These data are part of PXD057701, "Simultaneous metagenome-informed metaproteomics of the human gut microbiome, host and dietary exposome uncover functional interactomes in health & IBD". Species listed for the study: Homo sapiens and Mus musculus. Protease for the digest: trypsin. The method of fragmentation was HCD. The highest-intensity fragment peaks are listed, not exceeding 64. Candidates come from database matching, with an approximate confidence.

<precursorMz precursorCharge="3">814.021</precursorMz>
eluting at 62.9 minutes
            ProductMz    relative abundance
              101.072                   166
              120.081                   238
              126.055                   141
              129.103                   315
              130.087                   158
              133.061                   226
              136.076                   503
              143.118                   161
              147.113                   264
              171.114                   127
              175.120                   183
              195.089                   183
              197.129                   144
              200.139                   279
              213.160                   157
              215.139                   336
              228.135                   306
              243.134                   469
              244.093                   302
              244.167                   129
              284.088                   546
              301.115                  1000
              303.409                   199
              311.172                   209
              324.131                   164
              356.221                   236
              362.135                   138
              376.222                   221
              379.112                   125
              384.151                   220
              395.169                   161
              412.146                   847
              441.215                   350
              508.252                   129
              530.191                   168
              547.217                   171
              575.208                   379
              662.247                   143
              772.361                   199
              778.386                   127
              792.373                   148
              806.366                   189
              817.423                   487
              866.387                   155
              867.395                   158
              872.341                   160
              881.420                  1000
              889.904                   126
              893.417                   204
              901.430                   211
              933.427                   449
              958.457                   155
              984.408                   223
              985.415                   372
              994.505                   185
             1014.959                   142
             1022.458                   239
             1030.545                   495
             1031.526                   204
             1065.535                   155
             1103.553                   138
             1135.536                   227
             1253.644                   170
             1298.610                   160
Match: [Gln->pyro-Glu]-QGDQYSC[Carbamidomethyl]MVGHEALPM[Oxidation]NFTQK (90%)
Mods: cyclisation to pyroglutamate on the N-terminus, carbamidomethylation on C7 and oxidation on M16
Formula: C103H154N28O35S3
Theoretical neutral mass: 2439.0294 Da
Intensity explained: 51%
Neutral mass: 2439.041 Da
Residues the ladder does not order: Q1-D3, C7-E12, P15-F18, T19-Q20
Fragment matches:
immonium Q	101.072
immonium F	120.081
y1-18	129.103
y1-17	130.087
immonium Y	136.076
y1	147.113
b3	284.088
internal GDQ	301.115
internal GHE	324.131
y3	376.222
internal SC[Carbamidomethyl]M	379.112
a4	384.151
internal GHEA	395.169
b4	412.146
y7^2+	441.215
a5	547.217
b5	575.208
b6	662.247
y7-64	817.423
y7	881.420
y15^2+	889.904
y16^2+	933.427
y8	994.505
y17^2+	1014.959
y9	1065.535